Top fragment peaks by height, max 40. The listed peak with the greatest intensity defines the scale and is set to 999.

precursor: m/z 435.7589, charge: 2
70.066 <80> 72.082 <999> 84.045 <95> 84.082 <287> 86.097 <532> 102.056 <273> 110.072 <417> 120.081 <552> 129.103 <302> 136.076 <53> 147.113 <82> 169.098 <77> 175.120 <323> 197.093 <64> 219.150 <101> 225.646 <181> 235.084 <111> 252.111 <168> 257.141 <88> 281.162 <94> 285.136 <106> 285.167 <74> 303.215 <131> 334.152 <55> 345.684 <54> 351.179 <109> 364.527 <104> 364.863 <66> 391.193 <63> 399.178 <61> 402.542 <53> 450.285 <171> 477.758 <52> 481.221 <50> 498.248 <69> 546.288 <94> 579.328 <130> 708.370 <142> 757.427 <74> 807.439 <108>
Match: no reliable match
Neutral mass: 869.503 Da

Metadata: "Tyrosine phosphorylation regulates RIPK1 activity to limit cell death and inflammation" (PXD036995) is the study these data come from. Sample from Homo sapiens. The study asks how tyrosine phosphorylation of RIPK1 regulates TNF-induced cell death and inflammation. For the proteomics part, Flag-tagged human RIPK1 was overexpressed in HEK293T cells and immunoprecipitated to identify associated proteins, including candidate kinases, by LC-MS/MS of excised gel bands. The sample: strain: HEK293T; material: cells; genotype: overexpression of Flag-tagged human RIPK1; treatment: anti-Flag pull-down of Flag-RIPK1; extract: anti-Flag immunoprecipitate, in-gel tryptic digest. Digestion protease: trypsin. How were the spectra acquired? On Orbitrap Fusion, using HCD.